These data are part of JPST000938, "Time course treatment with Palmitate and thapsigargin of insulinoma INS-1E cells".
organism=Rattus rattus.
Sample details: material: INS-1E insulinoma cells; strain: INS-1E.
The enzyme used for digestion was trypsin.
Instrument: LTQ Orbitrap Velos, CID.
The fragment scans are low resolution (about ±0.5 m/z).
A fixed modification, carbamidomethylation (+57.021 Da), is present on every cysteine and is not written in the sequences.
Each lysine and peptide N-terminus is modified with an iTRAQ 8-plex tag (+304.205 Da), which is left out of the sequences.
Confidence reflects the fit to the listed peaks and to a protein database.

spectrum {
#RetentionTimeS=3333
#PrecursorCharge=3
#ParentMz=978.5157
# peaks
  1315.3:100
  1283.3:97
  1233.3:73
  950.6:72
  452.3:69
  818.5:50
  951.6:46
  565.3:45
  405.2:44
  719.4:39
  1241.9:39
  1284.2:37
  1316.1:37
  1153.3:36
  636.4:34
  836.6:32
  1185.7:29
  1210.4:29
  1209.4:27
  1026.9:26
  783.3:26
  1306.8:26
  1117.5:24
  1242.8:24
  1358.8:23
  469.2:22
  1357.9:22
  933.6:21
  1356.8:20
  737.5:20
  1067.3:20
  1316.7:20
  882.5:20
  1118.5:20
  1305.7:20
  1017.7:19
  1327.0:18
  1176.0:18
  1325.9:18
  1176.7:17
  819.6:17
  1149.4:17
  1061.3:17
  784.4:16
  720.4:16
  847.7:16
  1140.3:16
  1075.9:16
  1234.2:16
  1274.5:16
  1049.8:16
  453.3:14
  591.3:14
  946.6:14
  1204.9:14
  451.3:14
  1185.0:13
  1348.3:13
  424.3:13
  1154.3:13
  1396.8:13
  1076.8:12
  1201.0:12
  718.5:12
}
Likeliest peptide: FIATVNPEEEANKVQADFM[Oxidation]R (confidence 0.99)
Mods: oxidation on M19 | Molecular formula: C115[13C]14H205N33[15N]2O40S | Theoretical neutral mass: 2932.5214 Da | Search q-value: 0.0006 | From protein: Leucine-rich repeat and WD repeat-containing protein 1 (Lrwd1, A0A140UHX1) | Residues: 152-171 | Precursor neutral mass: 2932.525 Da
What each peak is:
y3 +FM[Oxidation]R: 469.2
y6 +QAD: 783.3
y7 +V: 882.5
y15^2: 1049.8
y18^2 +ATV: 1185.0
y19^2 +I: 1241.9
b1 +F: 452.3
b2 +I: 565.3
b3 +A: 636.4
b4 +T: 737.5
b5 +V: 836.6
b6 +N: 950.6
b9 +PEE: 1305.7
b13^2: 1026.9
b15^2 +VQ: 1140.3
b17^2 +AD: 1233.3
b18^2 +F: 1306.8
b4-18: 719.4
b5-18: 818.5
b13-18^2: 1017.7
b14-18^2: 1067.3
a1: 424.3
b16^2 or y18-18^2: 1176.0
b1+i: 453.3
b4-18+i: 720.4
y6+i: 784.4
b5-18+i: 819.6
b6+i: 951.6